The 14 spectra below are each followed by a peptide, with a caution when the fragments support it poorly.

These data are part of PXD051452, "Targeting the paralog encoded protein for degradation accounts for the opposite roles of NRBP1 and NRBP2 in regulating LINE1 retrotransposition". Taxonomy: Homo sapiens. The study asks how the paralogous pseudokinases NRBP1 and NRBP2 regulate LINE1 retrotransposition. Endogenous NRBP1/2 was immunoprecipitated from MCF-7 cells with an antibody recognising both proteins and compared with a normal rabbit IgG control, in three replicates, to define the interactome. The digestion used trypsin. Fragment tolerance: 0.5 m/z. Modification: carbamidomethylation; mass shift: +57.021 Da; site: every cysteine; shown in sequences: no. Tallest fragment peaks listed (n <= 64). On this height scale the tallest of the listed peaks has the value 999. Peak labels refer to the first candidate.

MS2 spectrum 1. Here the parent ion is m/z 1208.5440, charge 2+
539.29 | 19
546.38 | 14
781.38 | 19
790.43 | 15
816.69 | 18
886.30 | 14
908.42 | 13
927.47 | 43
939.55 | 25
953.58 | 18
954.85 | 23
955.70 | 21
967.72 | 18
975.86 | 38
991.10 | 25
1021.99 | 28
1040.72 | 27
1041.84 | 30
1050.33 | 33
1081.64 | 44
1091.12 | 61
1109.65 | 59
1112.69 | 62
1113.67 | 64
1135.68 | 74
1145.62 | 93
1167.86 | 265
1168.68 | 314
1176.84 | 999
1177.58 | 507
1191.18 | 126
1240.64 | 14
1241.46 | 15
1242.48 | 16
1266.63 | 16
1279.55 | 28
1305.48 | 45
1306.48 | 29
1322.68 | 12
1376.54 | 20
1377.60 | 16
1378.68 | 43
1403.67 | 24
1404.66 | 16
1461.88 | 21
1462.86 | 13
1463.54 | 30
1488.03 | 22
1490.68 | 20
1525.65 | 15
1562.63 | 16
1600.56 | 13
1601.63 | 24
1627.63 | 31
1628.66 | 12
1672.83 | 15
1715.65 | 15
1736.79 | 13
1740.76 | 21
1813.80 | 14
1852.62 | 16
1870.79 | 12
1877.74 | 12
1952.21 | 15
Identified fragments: y7 (927.47), b16++ (939.55), y8 (1040.72), y18++ (1109.65), b19++ (1135.68), b10 (1176.84), b11 (1305.48), b11 isotope (1306.48), b12 (1376.54), b12 isotope (1377.60), a13 (1461.88), b15 (1740.76)
Match: (+26.02)-GDVFTCSVM(+15.99)HEALHNHYTQK, probability 80%

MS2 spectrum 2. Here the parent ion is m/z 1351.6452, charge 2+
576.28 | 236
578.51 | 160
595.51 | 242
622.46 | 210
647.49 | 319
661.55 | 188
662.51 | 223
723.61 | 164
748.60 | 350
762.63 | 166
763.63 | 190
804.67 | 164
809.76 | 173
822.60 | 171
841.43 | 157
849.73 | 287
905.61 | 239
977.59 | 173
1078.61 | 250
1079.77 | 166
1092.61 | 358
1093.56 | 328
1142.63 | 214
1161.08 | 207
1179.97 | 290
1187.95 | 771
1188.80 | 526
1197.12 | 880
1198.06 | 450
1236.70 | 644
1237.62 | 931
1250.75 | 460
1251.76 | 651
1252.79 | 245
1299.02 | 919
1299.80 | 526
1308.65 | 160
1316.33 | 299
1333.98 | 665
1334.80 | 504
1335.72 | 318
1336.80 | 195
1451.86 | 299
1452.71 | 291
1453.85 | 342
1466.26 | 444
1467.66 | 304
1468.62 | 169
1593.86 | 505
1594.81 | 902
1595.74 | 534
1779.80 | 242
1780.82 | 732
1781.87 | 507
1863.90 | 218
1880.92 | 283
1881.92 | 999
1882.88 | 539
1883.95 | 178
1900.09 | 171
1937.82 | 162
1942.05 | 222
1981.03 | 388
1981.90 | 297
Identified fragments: b5 (622.46), y6 (647.49), b6 (723.61), y7 (748.60), b7 (822.60), y8 (849.73), b8-H2O (905.61), y9 (977.59), y10 (1078.61), y10 isotope (1079.77), y12 (1236.70), y15 (1593.86), y16 (1779.80), y17-NH3 (1863.90), y17 (1880.92), b17-NH3 (1937.82)
Match: YFPDVTVTWE(+14.02)VDGTTQTTGIENSK, probability 85%

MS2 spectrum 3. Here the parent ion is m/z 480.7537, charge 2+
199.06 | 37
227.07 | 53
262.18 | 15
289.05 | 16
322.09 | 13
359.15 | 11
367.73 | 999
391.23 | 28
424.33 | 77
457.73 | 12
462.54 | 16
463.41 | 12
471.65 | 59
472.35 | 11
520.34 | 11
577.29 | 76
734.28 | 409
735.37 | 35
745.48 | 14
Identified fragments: a2 (199.06), b2 (227.07), y2 (262.18), y6++ (367.73), y3 (391.23), precursor-H2O++ (471.65), y6 (734.28), y6 isotope (735.37)
Match: (+26.02)-ISETLESR, probability 50%

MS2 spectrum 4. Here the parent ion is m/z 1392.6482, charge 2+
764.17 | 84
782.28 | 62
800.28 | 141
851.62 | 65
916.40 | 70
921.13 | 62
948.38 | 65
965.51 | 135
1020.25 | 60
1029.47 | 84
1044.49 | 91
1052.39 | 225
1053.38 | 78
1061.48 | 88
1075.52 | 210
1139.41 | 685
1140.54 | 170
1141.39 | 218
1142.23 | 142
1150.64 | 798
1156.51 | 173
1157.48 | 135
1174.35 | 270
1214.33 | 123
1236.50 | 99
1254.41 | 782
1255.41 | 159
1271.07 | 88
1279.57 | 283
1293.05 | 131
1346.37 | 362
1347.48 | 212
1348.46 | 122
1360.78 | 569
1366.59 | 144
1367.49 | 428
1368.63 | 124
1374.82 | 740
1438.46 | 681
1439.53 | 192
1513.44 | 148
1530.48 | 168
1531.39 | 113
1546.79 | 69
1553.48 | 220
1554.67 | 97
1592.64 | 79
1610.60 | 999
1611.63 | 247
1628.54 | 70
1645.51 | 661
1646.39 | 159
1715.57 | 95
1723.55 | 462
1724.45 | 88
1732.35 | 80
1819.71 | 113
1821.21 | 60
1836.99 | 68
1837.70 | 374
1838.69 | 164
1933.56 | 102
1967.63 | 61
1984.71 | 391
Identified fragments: none made
Match: unidentified

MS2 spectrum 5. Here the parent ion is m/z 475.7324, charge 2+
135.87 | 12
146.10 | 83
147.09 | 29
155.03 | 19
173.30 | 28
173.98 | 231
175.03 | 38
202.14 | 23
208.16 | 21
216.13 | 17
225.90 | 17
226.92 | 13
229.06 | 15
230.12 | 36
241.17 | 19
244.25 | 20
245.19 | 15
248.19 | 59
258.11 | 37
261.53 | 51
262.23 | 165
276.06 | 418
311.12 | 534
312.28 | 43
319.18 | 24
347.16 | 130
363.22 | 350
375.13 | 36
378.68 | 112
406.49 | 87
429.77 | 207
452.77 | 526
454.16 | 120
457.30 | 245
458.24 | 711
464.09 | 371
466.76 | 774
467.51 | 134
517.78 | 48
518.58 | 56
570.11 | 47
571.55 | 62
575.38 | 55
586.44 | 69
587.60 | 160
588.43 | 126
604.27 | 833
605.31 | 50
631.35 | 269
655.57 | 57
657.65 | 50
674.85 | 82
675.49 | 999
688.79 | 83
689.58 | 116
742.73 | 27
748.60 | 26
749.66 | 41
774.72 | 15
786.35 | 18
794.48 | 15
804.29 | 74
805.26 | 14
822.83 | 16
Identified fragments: y2-H2O (244.25), a2 (248.19), b2-H2O (258.11), y2 (262.23), b2 (276.06), a3 (319.18), b3 (347.16), y3 (363.22), b4-H2O (457.30), precursor-H2O++ (466.76), y5-H2O (586.44), y5 (604.27), y5 isotope (605.31), y6 (675.49), b6 (689.58), b7 (804.29), b7 isotope (805.26)
Match: GW(+31.99)AQLTDK, probability 90%

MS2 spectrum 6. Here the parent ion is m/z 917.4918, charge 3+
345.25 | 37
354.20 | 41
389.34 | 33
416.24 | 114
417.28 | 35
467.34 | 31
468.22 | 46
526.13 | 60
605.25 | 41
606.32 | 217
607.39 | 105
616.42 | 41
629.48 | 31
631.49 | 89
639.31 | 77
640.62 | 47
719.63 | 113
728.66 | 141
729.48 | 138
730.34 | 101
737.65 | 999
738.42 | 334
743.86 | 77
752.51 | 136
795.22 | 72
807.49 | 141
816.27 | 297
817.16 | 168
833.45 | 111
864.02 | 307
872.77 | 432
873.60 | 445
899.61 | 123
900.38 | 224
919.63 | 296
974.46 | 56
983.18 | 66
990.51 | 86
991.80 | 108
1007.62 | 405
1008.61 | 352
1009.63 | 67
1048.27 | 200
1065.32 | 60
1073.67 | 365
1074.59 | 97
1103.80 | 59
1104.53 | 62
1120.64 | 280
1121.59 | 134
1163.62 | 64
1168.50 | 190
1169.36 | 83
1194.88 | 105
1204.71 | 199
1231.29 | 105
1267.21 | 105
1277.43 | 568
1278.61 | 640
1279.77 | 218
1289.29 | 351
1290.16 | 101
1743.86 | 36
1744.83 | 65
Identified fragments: y3 (345.25), y4 (416.24), y5 (606.32), y5 isotope (607.39), a6 (629.48), y6 (719.63), y13-H2O++ (728.66), y13++ (737.65), b14++ (816.27), y7 (833.45), b15++ (872.77), y9-NH3 (990.51), y9 (1007.62), y19++ (1104.53), y10 (1120.64), y10 isotope (1121.59), b10 (1163.62), b20++ (1168.50), b21-H2O++ (1194.88), b11 (1277.43), b15 (1743.86)
Match: TVTELILQHQNPQQLSSNLW(+3.99)AAVR, probability 40%

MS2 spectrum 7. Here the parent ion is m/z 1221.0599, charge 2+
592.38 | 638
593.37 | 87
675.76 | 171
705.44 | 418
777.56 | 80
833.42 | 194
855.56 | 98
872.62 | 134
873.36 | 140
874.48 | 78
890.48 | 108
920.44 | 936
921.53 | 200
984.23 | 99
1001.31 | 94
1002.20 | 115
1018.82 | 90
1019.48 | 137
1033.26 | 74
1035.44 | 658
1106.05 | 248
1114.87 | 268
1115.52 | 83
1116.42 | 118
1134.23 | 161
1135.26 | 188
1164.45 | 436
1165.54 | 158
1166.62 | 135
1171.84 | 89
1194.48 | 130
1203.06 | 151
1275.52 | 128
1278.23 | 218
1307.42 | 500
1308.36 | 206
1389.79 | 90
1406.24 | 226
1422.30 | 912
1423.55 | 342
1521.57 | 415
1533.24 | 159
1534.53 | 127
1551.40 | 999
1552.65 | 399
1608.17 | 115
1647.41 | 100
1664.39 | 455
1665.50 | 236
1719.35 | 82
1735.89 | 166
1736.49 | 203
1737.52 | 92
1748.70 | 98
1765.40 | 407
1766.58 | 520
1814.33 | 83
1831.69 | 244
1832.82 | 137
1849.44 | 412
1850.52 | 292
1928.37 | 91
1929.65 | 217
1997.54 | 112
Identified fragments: y5 (592.38), y5 isotope (593.37), y6 (705.44), y7 (833.42), b8-NH3 (873.36), b8-NH3 isotope (874.48), b8 (890.48), y8 (920.44), y8 isotope (921.53), b9-H2O (1001.31), b9-NH3 (1002.20), b9 (1019.48), y9 (1035.44), y19++ (1114.87), b10-H2O (1116.42), b10 (1134.23), y10 (1164.45), y10 isotope (1165.54), y11 (1307.42), y11 isotope (1308.36), b12 (1406.24), y12 (1422.30), b13 (1521.57), y13 (1551.40), y14 (1664.39), y14 isotope (1665.50), b15 (1736.49), b15 isotope (1737.52), y15 (1765.40), y15 isotope (1766.58), b16-H2O (1831.69), b16-H2O isotope (1832.82), b16 (1849.44), b16 isotope (1850.52)
Match: VLGENYTLEDE(+14.02)EDSQICTVGR, probability 85%

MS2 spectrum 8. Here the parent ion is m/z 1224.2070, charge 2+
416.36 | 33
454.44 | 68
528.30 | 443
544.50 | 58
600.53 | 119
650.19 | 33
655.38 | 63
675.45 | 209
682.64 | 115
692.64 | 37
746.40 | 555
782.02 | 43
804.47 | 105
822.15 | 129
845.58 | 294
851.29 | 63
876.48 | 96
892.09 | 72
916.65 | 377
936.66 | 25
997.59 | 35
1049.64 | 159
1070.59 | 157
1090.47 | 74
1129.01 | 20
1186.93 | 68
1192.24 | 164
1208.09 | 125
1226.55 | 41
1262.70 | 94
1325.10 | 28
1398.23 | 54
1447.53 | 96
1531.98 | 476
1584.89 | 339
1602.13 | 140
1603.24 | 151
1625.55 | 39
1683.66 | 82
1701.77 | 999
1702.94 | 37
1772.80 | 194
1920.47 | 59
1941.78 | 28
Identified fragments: y4-NH3 (454.44), y5 (528.30), y6 (675.45), b6-NH3 (692.64), y7 (746.40), b7-H2O (804.47), y8 (845.58), y9 (916.65), b8 (936.66), b9 (1049.64), a11 (1262.70), b13 (1531.98), b14-H2O (1584.89), b14 (1603.24), b15 (1701.77), b15 isotope (1702.94), b16 (1772.80)
Match: (+26.02)-ILVQQTLNILQQLAVAM(+15.99)GPNIK, probability 35%

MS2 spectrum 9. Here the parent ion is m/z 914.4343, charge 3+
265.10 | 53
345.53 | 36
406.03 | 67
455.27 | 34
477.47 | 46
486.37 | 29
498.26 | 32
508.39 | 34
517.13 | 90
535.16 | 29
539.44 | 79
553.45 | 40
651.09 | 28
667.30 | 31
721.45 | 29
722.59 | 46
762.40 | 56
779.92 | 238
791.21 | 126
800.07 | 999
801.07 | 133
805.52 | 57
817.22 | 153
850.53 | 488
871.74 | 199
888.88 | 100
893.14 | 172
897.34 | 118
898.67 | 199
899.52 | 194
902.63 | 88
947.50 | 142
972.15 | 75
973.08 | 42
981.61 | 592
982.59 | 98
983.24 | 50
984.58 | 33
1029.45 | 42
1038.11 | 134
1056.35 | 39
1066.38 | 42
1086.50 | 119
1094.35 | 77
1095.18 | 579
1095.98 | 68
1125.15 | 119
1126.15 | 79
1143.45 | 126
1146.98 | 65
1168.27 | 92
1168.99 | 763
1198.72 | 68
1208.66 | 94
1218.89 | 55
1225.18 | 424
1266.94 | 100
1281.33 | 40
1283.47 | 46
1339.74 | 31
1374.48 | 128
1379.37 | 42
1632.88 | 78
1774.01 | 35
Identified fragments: a2 (265.10), b3 (406.03), y5 (517.13), b4-H2O (535.16), b4 (553.45), b5 (667.30), b6-H2O (762.40), y15-H2O++ or y15-NH3++ (791.21), y15++ (800.07), y22+++ (817.22), y16++ (850.53), y23+++ (871.74), b15-H2O++ (888.88), y9 (947.50), y18++ (981.61), y19++ (1038.11), y20-NH3++ or y20-H2O++ (1086.50), y10 (1094.35), y20++ (1095.18), b9 (1143.45), y21++ (1168.99), y11 (1208.66), y22++ (1225.18)
Match: (+42.01)-SYLFNIM(+15.99)DTPGHVNFSDEVTAGLR, probability 90%

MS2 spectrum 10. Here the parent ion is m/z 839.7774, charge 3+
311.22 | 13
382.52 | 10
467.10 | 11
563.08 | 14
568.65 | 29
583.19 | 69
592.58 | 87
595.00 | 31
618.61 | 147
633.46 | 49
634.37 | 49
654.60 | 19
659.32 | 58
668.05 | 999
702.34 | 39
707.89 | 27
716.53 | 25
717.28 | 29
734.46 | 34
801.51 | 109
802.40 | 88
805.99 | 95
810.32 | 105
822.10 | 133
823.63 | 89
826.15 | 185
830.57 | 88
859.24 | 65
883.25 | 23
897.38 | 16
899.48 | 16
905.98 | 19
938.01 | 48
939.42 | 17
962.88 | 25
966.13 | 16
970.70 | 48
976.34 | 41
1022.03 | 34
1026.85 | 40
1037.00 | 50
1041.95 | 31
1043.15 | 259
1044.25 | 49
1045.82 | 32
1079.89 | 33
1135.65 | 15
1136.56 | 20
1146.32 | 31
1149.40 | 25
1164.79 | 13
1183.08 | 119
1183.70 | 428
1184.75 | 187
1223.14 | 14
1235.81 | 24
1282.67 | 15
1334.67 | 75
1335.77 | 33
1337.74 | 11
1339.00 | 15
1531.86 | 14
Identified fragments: y11++ (592.58), b11++ (618.61), b12++ (668.05), b13++ (716.53), y7 (801.51), y22-H2O+++ (810.32), b16++ (859.24), y11 (1183.70), y11 isotope (1184.75), b11 (1235.81), b12 (1334.67)
Match: AHEEQLKEAQAVPATLPE(+14.02)LEATK, probability 45%; AHEEQLKEAQAVPATLPELE(+14.02)ATK, probability 40%

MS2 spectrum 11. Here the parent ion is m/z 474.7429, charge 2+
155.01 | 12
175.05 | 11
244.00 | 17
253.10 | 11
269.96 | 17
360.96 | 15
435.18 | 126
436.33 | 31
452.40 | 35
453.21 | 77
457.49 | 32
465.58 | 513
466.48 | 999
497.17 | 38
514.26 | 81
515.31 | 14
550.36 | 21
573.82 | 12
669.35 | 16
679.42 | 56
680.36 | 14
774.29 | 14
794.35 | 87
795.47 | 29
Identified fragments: b1 (155.01), y1 (175.05), b2-NH3 (253.10), y3 (435.18), y3 isotope (436.33), precursor-H2O++ (465.58), precursor-NH3++ (466.48), b4-NH3 (497.17), b4 (514.26), b4 isotope (515.31), y4 (550.36), y5 (679.42), y5 isotope (680.36), b6 (774.29), y6 (794.35), y6 isotope (795.47)
Match: (+26.02)-KDEDLFR, probability 85%

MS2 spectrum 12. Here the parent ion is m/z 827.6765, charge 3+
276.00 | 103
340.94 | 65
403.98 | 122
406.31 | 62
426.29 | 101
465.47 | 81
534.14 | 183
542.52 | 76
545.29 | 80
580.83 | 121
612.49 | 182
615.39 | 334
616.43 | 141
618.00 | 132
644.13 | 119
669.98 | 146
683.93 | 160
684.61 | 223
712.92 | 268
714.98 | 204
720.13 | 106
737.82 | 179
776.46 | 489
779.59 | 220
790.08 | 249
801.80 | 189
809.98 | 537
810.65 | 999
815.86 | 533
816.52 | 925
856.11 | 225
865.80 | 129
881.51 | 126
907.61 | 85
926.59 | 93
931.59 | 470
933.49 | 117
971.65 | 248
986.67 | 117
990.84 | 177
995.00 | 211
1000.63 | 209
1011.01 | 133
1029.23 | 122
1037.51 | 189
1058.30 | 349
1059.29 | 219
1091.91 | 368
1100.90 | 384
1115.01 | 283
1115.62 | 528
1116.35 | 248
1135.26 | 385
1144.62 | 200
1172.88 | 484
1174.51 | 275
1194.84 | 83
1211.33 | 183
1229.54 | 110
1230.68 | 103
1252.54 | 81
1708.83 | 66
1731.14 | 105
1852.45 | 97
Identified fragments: y4 (406.31), b5 (426.29), b12-H2O++ (542.52), b13++ (615.39), y13-H2O++ (618.00), b14++ (683.93), y22+++ (714.98), b10 (881.51), y19++ (931.59), y10 (971.65), b21++ (995.00), y11 (1058.30), y11 isotope (1059.29), y23++ (1100.90), y12 (1115.62), b24-H2O++ (1116.35), y25++ (1172.88), b13 (1229.54), b13 isotope (1230.68), y13 (1252.54)
Match: HGSGSGHSSSYGQHGSGSGW(+3.99)SSSSGR, probability 40%

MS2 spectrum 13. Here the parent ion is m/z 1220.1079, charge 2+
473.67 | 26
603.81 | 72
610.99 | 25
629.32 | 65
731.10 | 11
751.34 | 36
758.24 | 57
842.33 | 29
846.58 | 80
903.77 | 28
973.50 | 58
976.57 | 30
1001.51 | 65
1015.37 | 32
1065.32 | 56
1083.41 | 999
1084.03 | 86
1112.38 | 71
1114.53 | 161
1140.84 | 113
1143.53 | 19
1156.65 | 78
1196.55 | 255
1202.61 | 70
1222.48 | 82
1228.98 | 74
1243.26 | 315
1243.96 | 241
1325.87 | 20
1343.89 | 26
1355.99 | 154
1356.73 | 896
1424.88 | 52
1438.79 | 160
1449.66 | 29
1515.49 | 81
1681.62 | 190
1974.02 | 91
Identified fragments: y5 (629.32), a9 (973.50), b9 (1001.51), y9-H2O (1065.32), y9 (1083.41), b10 (1114.53), y10 (1196.55), b11 (1243.26), b12 (1356.73), y12 (1438.79), y14 (1681.62), b17 (1974.02)
Match: (+26.02)-SGVEVLFNELEIPVEEYSFGR, probability 35%

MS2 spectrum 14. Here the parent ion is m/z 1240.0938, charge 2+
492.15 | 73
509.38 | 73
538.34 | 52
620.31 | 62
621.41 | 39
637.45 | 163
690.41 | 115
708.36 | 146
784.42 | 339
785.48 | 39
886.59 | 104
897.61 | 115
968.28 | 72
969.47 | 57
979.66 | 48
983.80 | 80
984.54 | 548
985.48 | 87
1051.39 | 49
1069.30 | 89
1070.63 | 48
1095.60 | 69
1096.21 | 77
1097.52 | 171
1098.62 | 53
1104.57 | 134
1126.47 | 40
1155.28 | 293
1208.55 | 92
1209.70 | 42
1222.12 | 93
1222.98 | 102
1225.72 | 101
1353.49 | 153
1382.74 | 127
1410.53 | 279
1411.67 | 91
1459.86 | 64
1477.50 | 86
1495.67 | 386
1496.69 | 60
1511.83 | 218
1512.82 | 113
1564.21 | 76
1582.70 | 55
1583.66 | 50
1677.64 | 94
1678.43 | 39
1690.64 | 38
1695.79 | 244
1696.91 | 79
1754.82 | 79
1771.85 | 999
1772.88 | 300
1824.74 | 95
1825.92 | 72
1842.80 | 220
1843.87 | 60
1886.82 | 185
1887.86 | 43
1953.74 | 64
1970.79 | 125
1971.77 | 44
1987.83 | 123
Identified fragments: y4 (509.38), y5-NH3 (620.31), y5 (637.45), b7-H2O (690.41), b7 (708.36), y6 (784.42), y6 isotope (785.48), y15++ (886.59), y7 (897.61), b9 (968.28), b9 isotope (969.47), y8 (984.54), y8 isotope (985.48), b10-H2O (1051.39), b10 (1069.30), y19-H2O++ (1095.60), y9 (1097.52), y9 isotope (1098.62), y19++ (1104.57), b11 (1126.47), y20++ (1155.28), y10-NH3 (1208.55), y10-NH3 isotope (1209.70), y10 (1225.72), y11 (1353.49), b13 (1382.74), y12 (1410.53), y12 isotope (1411.67), b14-H2O (1477.50), b14 (1495.67), b14 isotope (1496.69), y13 (1511.83), y13 isotope (1512.82), b15 (1582.70), b15 isotope (1583.66), b16-H2O (1677.64), b16 (1695.79), b16 isotope (1696.91), y15-NH3 (1754.82), y15 (1771.85), y15 isotope (1772.88), b17-H2O (1824.74), b17 (1842.80), b17 isotope (1843.87), y16 (1886.82), y16 isotope (1887.86), b18-NH3 (1953.74), b18 (1970.79), b18 isotope (1971.77), y17 (1987.83)
Match: AVTGYTDPYTGQQISLFQAM(+31.99)QK, probability 85%